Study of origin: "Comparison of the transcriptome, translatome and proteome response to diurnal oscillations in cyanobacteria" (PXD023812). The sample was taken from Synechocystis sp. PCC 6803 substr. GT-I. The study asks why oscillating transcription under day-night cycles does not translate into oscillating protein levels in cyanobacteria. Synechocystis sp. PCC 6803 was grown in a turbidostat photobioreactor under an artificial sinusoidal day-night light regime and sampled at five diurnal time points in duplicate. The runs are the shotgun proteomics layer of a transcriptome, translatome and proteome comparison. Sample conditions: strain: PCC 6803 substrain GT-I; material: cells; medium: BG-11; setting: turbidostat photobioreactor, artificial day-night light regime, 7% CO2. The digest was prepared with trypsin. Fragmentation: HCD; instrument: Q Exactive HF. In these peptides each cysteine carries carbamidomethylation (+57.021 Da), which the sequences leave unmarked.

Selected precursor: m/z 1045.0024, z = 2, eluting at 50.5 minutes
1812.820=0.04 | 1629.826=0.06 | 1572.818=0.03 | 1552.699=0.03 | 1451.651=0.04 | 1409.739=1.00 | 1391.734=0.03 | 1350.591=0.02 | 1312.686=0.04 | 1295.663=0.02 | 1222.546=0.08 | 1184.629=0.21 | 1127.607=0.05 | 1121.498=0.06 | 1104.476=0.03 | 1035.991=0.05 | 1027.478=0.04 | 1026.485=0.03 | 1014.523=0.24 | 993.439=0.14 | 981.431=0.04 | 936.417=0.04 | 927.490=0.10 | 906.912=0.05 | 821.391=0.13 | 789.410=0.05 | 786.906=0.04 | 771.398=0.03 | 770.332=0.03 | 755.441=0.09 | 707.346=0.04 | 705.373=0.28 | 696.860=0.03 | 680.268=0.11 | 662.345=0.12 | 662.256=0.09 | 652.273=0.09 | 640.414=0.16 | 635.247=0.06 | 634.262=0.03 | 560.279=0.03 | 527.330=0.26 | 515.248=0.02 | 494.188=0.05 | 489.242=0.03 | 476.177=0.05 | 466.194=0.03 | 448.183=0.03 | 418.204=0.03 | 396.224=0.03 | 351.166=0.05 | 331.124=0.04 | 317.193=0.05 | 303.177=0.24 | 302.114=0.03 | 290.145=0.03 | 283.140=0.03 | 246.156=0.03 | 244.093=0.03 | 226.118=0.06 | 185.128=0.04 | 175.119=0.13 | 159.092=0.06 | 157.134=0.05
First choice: WDGTGYPQGLSGDDIPIAAR [0.99]
Mods: none; Elemental formula: C92H137N25O31; Calculated mass: 2087.9912 Da; Error: -0.5 ppm; Share of listed intensity explained: 66%; Bonds covered: 15 of 19; Protein match: Regulatory components of sensory transduction system (slr2100, P73928); Position in protein: 285-304; Protein's organism: Synechocystis sp.; Precursor neutral mass: 2087.990 Da
Annotation: 175.119 y1, 246.156 y2, 317.193 y3, 527.330 y5, 640.414 y6, 755.441 y7, 927.490 y9, 1014.523 y10, 1127.607 y11, 1184.629 y12, 1312.686 y13, 1409.739 y14, 705.373 y14^2+, 786.906 y15^2+, 1629.826 y16, 302.114 b2, 680.268 b6, 1295.663 y13-17, 1391.734 y14-18, 696.860 y14-17^2+, 662.256 b6-18, 652.273 a6, 1035.991 p-18^2+, 157.134 internal IA-28, 185.128 internal IA, 226.118 internal PQ, 283.140 internal PQG, 331.124 internal DGTG, 396.224 internal PQGL, 159.092 W immonium